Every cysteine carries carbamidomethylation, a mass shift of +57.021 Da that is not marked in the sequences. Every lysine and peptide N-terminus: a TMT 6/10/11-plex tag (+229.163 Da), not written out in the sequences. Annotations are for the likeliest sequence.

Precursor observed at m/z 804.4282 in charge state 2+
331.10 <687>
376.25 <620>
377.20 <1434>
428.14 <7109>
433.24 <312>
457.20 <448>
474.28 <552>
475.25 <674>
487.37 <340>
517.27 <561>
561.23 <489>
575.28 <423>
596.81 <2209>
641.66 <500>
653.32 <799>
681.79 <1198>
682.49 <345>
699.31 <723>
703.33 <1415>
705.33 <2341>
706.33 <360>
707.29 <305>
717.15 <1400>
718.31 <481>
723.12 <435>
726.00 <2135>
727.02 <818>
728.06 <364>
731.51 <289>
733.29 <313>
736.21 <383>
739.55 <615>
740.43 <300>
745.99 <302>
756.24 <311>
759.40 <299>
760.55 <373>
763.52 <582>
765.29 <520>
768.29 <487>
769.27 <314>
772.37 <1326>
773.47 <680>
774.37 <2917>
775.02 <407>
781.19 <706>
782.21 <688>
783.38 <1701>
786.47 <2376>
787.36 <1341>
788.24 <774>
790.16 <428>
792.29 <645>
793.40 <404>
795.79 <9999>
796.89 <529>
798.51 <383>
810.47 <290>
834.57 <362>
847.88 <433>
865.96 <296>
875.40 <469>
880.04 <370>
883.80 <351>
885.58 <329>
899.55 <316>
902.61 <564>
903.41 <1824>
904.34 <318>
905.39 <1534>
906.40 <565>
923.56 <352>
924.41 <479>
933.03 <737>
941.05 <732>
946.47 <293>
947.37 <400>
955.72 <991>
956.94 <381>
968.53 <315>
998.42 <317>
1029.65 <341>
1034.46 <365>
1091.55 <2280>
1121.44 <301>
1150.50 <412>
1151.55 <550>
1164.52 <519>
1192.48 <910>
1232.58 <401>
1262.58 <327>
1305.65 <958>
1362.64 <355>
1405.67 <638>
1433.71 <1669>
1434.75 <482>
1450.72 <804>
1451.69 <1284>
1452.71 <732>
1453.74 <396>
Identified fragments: 487.37 y(5); 705.33 y(7); 905.39 y(9); 1034.46 y(10); 1091.55 y(11); 517.27 b(2); 703.33 b(4); 774.37 b(5); 903.41 b(6); 1121.44 b(8); 1192.48 b(9); 596.81 b(9)++; 1305.65 b(10); 1362.64 b(11); 681.79 b(11)++; 1433.71 b(12); 875.40 a(6); 946.47 a(7); 1164.52 a(9); 1405.67 a(12); 795.79 precursor-H2O++; 706.33 y(7) isotope; 904.34 b(6) isotope; 906.40 y(9) isotope; 1434.75 b(12) isotope
Ranking: {"MRGEAEAFAIGAR": "99%"}
Formula: C66[13C]4H115N20[15N]O20S | Calculated monoisotopic mass: 1606.8453 Da | Intensity explained: 40% | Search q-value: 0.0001 | Taxon: Homo sapiens | Precursor neutral mass: 1606.842 Da | Order not fixed by the main ion series: M1-R2, A7-F8

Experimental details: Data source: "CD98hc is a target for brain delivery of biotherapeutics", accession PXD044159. This one is from Homo sapiens. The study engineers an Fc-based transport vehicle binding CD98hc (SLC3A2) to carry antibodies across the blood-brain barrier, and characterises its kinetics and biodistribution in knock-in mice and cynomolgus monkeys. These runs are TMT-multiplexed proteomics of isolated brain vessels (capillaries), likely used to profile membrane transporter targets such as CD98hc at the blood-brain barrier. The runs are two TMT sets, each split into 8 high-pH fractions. The digest was prepared with trypsin. The spectra come from Orbitrap Fusion, and fragmentation was by CID. MS2 resolution: low (0.5 m/z tolerance).